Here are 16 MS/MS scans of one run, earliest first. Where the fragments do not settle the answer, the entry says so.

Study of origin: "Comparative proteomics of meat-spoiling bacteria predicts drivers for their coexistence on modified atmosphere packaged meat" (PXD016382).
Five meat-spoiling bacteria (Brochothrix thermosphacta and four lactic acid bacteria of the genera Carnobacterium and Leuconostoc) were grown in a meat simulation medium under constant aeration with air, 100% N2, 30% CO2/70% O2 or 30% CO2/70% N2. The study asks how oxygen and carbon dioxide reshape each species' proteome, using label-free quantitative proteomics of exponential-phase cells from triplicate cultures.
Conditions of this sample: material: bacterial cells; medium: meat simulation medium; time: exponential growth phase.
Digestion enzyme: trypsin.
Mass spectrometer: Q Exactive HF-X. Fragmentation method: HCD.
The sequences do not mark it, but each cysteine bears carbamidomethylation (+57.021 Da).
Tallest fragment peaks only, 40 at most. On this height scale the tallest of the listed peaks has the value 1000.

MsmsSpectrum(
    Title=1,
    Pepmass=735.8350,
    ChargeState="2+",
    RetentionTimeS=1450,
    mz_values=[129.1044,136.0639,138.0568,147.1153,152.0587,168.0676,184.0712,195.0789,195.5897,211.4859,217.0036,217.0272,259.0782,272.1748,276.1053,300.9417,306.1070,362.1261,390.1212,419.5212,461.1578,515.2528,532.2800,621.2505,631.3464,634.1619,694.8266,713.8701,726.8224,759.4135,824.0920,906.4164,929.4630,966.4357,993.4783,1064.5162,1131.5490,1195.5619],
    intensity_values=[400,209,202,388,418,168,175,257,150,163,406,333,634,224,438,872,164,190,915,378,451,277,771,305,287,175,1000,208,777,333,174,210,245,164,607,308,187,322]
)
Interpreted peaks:
y1-H2O: 129.1044
y1: 147.1153
b2-NH3: 259.0782
b2: 276.1053
b3-NH3: 390.1212
b4-NH3: 461.1578
y4-NH3: 515.2528
y4: 532.2800
y5: 631.3464
precursor-H2O++: 726.8224
y6: 759.4135
y8: 993.4783
y9: 1064.5162
y10: 1195.5619
Candidate: QM[Oxidation]MASM[Oxidation]QVQQEK (0.99)

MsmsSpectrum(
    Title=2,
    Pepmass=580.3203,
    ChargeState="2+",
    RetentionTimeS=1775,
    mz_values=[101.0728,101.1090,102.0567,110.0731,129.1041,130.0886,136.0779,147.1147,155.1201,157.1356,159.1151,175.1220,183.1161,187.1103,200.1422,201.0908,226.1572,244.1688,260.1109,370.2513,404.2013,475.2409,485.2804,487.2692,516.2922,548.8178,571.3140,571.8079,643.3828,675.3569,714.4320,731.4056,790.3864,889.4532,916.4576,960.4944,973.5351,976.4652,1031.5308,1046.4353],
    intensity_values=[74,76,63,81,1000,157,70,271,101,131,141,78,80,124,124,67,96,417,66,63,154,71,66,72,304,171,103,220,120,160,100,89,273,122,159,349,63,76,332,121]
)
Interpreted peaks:
a1: 101.1090
y1-H2O: 129.1041
y1-NH3: 130.0886
y1: 147.1147
b2-NH3: 183.1161
b2: 200.1422
y2-H2O: 226.1572
y2: 244.1688
b4: 370.2513
y3: 404.2013
y4: 475.2409
b5: 485.2804
precursor-H2O++: 571.3140
precursor-NH3++: 571.8079
y6: 675.3569
y7: 790.3864
y8: 889.4532
y9: 960.4944
y10: 1031.5308
Candidate: KAAVDSLACPK (0.99)

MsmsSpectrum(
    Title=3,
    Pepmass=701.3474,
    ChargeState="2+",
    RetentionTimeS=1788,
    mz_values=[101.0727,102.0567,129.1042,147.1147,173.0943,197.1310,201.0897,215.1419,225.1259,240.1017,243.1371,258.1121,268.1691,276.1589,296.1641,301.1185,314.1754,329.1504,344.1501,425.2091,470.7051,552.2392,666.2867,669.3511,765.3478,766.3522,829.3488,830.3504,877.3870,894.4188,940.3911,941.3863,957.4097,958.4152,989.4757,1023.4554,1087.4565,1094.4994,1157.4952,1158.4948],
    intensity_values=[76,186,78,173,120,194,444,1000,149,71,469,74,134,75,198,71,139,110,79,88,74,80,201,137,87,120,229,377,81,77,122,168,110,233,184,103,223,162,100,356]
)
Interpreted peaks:
y1: 147.1147
b3: 344.1501
Candidate: VEDLTHEGM[Oxidation]GVAK (0.60)

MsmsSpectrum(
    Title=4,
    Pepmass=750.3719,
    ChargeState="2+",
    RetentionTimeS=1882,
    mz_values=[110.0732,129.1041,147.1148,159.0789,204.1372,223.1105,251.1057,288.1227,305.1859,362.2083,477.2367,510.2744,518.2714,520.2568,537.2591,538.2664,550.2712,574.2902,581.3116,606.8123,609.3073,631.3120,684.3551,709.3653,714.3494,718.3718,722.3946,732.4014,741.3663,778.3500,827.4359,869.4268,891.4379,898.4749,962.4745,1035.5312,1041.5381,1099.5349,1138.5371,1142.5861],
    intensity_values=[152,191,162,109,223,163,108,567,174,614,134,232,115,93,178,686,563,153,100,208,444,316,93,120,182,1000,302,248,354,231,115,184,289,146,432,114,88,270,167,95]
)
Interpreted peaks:
y1-H2O: 129.1041
y1: 147.1148
b5: 518.2714
y4: 609.3073
y5: 722.3946
precursor-H2O++: 741.3663
b7: 778.3500
b8: 891.4379
Candidate: ALDFAMEIFWEK (0.85)

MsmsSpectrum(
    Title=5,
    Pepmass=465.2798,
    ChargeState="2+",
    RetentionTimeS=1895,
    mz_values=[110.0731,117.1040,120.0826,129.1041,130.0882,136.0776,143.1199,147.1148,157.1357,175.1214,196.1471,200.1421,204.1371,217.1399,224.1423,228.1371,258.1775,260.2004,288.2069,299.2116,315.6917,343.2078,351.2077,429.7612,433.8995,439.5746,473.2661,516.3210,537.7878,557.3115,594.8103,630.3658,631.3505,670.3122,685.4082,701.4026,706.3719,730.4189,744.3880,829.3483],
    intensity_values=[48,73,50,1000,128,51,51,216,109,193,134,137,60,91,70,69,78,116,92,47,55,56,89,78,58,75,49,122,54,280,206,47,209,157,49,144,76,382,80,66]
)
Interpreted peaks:
y1: 175.1214
b2: 200.1421
y2: 288.2069
b3: 299.2116
y7++: 429.7612
y4: 516.3210
y5: 631.3505
y6: 730.4189
Candidate: AKVDVEIR (0.99)

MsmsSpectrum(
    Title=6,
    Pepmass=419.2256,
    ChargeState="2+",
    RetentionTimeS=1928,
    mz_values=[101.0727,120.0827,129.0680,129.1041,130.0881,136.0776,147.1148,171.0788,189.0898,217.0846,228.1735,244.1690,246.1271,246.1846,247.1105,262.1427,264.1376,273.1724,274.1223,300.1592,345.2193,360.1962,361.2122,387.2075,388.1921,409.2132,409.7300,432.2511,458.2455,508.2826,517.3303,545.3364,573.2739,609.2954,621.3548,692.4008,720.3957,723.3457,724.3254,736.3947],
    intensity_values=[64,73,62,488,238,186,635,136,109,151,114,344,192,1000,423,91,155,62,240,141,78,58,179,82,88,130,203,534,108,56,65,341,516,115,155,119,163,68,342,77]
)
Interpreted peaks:
y1-H2O: 129.1041
y1-NH3: 130.0881
immonium Y: 136.0776
y1: 147.1148
a2: 189.0898
b2: 217.0846
y2: 244.1690
y3: 345.2193
y4: 508.2826
y6: 736.3947
Candidate: TDLYTPK (0.99)

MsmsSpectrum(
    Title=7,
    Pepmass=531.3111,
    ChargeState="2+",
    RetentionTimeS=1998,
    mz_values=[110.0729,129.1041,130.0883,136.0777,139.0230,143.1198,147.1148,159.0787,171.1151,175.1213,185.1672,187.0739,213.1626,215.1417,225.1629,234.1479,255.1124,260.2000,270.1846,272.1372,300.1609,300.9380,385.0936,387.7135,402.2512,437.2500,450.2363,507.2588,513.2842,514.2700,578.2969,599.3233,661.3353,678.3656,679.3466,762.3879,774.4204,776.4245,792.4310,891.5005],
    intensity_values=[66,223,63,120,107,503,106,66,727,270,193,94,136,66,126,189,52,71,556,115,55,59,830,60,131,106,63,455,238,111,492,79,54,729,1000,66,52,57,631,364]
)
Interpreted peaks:
a2: 143.1198
int GT: 159.0787
b2: 171.1151
y1: 175.1213
int VL-CO: 185.1672
int VL: 213.1626
int LT: 215.1417
b3: 270.1846
y8-H2O++: 387.7135
y9-H2O++: 437.2500
y4: 450.2363
y5: 507.2588
y6: 578.2969
y7-H2O: 661.3353
y7: 679.3466
y8-H2O: 774.4204
y8: 792.4310
y9: 891.5005
Candidate: AVVLTAGTSSR (0.99)

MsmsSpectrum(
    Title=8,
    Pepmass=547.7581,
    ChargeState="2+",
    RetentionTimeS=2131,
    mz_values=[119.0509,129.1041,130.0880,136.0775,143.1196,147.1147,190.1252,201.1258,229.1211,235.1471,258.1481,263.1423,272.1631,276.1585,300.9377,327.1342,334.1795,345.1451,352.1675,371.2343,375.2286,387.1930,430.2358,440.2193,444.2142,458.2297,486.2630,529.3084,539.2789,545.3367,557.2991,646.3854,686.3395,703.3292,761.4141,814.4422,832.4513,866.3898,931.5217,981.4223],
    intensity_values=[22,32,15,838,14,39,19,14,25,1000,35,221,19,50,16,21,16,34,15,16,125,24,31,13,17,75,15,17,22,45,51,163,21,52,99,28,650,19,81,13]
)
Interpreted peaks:
immonium Y: 136.0775
a2: 201.1258
b2: 229.1211
y6++: 352.1675
y6: 703.3292
y7: 866.3898
y8: 981.4223
Candidate: IDYPNEGMR (0.90)
Probable second peptide in the scan: YVADTGIVEK/2 at m/z 547.80, with y1 147.1147, b2 263.1423, y2 276.1585, b3 334.1795, y3 375.2286, y5 545.3367, y6 646.3854, y7 761.4141, y8 832.4513, y9 931.5217

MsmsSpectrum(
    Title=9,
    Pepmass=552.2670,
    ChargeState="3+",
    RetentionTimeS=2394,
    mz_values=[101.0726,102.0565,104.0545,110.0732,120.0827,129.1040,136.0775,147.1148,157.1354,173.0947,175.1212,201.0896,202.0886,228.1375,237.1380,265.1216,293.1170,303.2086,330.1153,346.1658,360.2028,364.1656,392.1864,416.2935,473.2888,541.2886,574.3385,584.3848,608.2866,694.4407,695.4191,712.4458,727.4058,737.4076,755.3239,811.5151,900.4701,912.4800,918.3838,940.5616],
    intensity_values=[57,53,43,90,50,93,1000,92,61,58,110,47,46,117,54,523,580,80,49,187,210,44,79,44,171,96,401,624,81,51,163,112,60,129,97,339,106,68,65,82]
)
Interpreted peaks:
immonium Q: 101.0726
immonium M: 104.0545
immonium H: 110.0732
immonium Y: 136.0775
y1: 175.1212
y3: 360.2028
y4: 473.2888
y5: 574.3385
b6: 608.2866
y6: 737.4076
b7: 755.3239
y7: 900.4701
b8: 918.3838
Candidate: GQHDGLM[Oxidation]YYTIGQR (0.99)

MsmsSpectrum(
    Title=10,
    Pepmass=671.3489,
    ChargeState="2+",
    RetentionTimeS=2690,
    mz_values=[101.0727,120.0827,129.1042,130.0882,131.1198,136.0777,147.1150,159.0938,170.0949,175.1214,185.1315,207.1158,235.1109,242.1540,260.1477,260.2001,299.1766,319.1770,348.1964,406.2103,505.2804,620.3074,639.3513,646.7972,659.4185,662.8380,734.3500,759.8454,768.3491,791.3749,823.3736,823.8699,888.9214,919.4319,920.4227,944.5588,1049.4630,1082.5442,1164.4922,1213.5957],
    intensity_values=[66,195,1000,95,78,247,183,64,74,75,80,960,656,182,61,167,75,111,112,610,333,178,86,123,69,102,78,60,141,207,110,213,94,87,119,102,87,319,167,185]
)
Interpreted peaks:
y1-H2O: 129.1042
y1-NH3: 130.0882
immonium Y: 136.0777
y1: 147.1150
b2: 260.1477
y2: 260.2001
precursor-NH3++: 662.8380
b8: 919.4319
y9: 1082.5442
y10: 1213.5957
Candidate: KMSEDLTNYLK (0.99)
Probable second peptide in the scan: SFLQGWKDEEGNDVSSGR/3 at m/z 670.98, with y1 175.1214, b2 235.1109, y3 319.1770, b3 348.1964, y4 406.2103, y5 505.2804, y6 620.3074, y7 734.3500, y8 791.3749, y9 920.4227, y10 1049.4630, y11 1164.4922

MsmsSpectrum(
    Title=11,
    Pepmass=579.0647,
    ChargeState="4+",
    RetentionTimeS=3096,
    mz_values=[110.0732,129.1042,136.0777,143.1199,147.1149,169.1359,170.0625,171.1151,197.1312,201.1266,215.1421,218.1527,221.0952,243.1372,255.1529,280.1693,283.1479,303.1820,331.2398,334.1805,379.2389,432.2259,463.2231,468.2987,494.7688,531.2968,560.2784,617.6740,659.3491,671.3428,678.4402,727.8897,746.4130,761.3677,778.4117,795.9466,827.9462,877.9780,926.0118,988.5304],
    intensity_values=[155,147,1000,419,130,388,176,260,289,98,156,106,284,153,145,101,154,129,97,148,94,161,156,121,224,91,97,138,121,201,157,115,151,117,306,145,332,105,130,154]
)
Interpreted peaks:
immonium H: 110.0732
y1-H2O: 129.1042
immonium Y: 136.0777
int GI-CO: 143.1199
y1: 147.1149
int PV-CO: 169.1359
int GI: 171.1151
int PV: 197.1312
y2-NH3: 201.1266
int TI: 215.1421
y2: 218.1527
b2: 221.0952
int IE: 243.1372
y3: 331.2398
b3: 334.1805
b4: 463.2231
y4: 468.2987
b5: 560.2784
y16+++: 617.6740
b6: 659.3491
y11++: 671.3428
y6: 678.4402
y12++: 727.8897
y13-CH4SO++: 746.4130
y13++: 778.4117
y14-CH4SO++: 795.9466
y14++: 827.9462
y16++: 926.0118
Candidate: YGIEPVVTISHYEM[Oxidation]PLHLAK (0.99)

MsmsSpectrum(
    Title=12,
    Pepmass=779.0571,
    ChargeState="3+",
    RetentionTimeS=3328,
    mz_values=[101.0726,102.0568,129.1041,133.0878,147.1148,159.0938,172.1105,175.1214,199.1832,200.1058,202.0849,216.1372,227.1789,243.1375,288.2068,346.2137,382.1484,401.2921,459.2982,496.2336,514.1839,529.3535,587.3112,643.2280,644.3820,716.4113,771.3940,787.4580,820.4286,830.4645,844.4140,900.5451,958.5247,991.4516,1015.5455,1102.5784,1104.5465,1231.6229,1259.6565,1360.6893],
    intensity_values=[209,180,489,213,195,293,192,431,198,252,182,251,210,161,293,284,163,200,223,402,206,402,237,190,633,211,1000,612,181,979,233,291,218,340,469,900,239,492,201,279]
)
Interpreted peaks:
immonium Q: 101.0726
immonium E: 102.0568
immonium W: 159.0938
y1: 175.1214
int LL-CO: 199.1832
b2: 216.1372
int LL: 227.1789
int EL: 243.1375
y2: 288.2068
y3: 401.2921
b8++: 496.2336
y4: 529.3535
b5: 587.3112
y5: 644.3820
y6: 830.4645
b7: 844.4140
y7: 958.5247
b8: 991.4516
y8: 1015.5455
y9: 1102.5784
b9: 1104.5465
y10: 1231.6229
Candidate: SKEELEQM[Oxidation]IESGQWDQLLR (0.99)

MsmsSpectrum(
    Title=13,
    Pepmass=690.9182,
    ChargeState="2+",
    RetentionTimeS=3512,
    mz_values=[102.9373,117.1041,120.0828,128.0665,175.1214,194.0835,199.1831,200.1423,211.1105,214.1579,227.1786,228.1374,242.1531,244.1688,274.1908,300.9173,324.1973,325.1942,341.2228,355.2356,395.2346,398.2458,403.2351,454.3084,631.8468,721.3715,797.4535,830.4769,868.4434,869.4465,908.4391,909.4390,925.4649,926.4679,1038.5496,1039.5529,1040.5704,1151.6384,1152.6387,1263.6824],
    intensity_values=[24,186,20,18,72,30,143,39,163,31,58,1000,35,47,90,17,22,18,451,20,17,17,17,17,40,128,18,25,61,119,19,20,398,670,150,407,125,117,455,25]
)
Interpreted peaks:
a2: 199.1831
b2: 227.1786
y2: 244.1688
b3-NH3: 324.1973
b3: 341.2228
y8: 830.4769
Candidate: LINPLTAVSLDPK (0.90)

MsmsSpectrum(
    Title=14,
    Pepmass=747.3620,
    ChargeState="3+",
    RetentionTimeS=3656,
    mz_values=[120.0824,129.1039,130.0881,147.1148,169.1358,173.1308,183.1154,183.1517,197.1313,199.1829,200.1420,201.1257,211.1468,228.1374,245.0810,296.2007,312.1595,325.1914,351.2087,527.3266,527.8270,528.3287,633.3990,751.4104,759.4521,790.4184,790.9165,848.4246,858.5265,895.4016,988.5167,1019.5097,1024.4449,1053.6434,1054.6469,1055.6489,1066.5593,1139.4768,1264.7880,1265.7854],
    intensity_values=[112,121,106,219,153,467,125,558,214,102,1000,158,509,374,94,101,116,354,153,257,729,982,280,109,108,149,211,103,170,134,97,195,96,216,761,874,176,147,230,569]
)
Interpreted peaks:
immonium F: 120.0824
y1-H2O: 129.1039
y1-NH3: 130.0881
y1: 147.1148
y3: 351.2087
y7: 895.4016
b9: 988.5167
y8: 1024.4449
y9: 1139.4768
Candidate: YPIISIEDGLDENDWEGFK (0.90)

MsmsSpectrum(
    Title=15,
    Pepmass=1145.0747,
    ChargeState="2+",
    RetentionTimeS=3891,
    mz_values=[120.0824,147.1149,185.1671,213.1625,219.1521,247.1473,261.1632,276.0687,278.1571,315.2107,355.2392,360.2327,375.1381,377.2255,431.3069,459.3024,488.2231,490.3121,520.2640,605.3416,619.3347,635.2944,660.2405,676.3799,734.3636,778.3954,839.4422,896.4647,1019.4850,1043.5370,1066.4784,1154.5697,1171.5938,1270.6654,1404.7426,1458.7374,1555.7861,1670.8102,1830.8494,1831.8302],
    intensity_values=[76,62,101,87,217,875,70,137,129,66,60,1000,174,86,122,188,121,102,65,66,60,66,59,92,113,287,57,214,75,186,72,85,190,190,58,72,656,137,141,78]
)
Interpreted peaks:
immonium F: 120.0824
y1: 147.1149
int LV-CO: 185.1671
int LV: 213.1625
a2: 219.1521
b2: 247.1473
int FL: 261.1632
int CD: 276.0687
y2: 278.1571
b3: 360.2327
int VCD: 375.1381
y3: 377.2255
a4: 431.3069
b4: 459.3024
int LVCD: 488.2231
y4: 490.3121
int FLVC: 520.2640
y5: 605.3416
b5: 619.3347
y6: 676.3799
b6: 734.3636
y14++: 778.3954
y7: 839.4422
y8: 896.4647
b9: 1019.4850
y9: 1043.5370
y10-NH3: 1154.5697
y10: 1171.5938
y11: 1270.6654
y13: 1458.7374
y14: 1555.7861
y15: 1670.8102
y16: 1830.8494
Candidate: VFLVCDPGMVQFGYADLVMK (0.99)

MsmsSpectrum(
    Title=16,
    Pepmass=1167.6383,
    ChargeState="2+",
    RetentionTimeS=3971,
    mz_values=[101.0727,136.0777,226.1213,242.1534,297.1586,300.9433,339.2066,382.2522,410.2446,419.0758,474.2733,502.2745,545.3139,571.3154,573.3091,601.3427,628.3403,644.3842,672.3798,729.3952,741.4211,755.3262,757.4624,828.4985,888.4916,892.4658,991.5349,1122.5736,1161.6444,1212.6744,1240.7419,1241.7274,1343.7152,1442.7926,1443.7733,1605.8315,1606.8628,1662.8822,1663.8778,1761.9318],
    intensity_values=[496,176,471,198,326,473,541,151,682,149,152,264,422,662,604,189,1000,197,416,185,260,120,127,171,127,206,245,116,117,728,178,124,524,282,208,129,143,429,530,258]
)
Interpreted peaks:
immonium Q: 101.0727
immonium Y: 136.0777
int PQ: 226.1213
int QL: 242.1534
b3: 297.1586
int PQL: 339.2066
b4: 410.2446
int PQLY: 502.2745
a5: 545.3139
y5: 571.3154
b5: 573.3091
int PQLYV: 601.3427
y6: 628.3403
a6: 644.3842
b6: 672.3798
b7: 729.3952
y7: 741.4211
b8: 892.4658
b9: 991.5349
b10: 1122.5736
y11: 1212.6744
y12: 1343.7152
y13: 1442.7926
y15: 1662.8822
y15 iso1: 1663.8778
y16: 1761.9318
Candidate: APQLYVGYVMPFNLIGPPETK (0.90)